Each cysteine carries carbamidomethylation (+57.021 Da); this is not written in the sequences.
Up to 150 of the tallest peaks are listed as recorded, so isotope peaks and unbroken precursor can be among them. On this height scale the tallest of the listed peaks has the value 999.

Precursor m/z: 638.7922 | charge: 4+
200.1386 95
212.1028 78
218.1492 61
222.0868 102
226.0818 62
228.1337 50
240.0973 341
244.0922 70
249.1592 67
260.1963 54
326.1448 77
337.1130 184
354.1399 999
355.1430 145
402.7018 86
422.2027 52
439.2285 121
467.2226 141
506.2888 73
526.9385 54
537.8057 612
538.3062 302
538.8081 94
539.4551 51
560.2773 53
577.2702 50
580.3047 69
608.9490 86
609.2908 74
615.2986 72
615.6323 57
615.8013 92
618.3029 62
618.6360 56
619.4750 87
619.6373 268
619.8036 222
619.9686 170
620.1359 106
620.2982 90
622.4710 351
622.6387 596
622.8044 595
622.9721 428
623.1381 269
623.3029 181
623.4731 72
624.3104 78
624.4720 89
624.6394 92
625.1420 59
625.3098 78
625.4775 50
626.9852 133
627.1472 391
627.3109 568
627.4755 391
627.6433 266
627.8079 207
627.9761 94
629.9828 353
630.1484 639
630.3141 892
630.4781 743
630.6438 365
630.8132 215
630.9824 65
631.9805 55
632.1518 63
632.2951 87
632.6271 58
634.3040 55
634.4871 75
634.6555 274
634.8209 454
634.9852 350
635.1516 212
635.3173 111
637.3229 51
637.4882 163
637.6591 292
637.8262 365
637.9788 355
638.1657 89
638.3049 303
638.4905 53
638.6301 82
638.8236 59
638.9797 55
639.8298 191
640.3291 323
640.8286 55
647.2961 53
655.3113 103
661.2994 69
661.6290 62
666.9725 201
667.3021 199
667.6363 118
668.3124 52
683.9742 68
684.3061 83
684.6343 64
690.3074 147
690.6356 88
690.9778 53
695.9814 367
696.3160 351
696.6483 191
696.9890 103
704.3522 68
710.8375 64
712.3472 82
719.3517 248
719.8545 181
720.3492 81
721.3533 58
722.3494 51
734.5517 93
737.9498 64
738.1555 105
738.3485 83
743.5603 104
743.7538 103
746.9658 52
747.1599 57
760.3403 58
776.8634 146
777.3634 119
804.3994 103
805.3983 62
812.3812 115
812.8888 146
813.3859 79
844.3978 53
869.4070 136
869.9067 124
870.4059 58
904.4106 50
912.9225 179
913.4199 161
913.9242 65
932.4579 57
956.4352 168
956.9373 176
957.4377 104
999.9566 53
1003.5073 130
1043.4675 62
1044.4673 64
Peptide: (-17.03)-QQNLSSSSNADQRPHDSHSFQAK [0.99]
Modified residues: cyclisation to pyroglutamate on the N-terminus | Matched intensity: 28% | Cleavages seen: 14 of 22 | Protein: SWI/SNF-related matrix-associated actin-dependent regulator of chromatin subfamily A-like protein 1 (SMARCAL1, Q9NZC9) | Taxon: Homo sapiens | Observed mass: 2551.140 Da | Residues the ladder does not order: Q1-Q2, Q12-R13, P14-D16, S17-H18, S19-Q21, A22-K23
Peak annotations:
200.1386,y2-H2O+
212.1028,a2+
218.1492,y2+
222.0868,b2-H2O+
240.0973,b2+
326.1448,a3+
337.1130,b3-NH3+
354.1399,b3+
355.1430,b3+ M+1
402.7018,y7++
439.2285,a4+
467.2226,b4+
577.2702,y10++
580.3047,y5+
608.9490,y16+++
666.9725,y18+++
667.3021,y18+++ M+1
667.6363,y18+++ M+2
695.9814,y19+++
696.3160,y19+++ M+1
696.6483,y19+++ M+2
696.9890,y19+++ M+3
710.8375,y12-NH3++
719.3517,y12++
719.8545,y12++ M+1
776.8634,y13++
777.3634,y13++ M+1
804.3994,y7+
805.3983,y7+ M+1
812.3812,y14++
812.8888,y14++ M+1
813.3859,y14++ M+2
869.4070,y15++
869.9067,y15++ M+1
870.4059,y15++ M+2
904.4106,y16-NH3++
912.9225,y16++
913.4199,y16++ M+1
913.9242,y16++ M+2
956.4352,y17++
956.9373,y17++ M+1
957.4377,y17++ M+2
999.9566,y18++
1043.4675,y19++

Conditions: The sample comes from Homo sapiens. Experimental condition: method: label-free. The digesting enzyme was trypsin. Tandem mass spectra were obtained by HCD.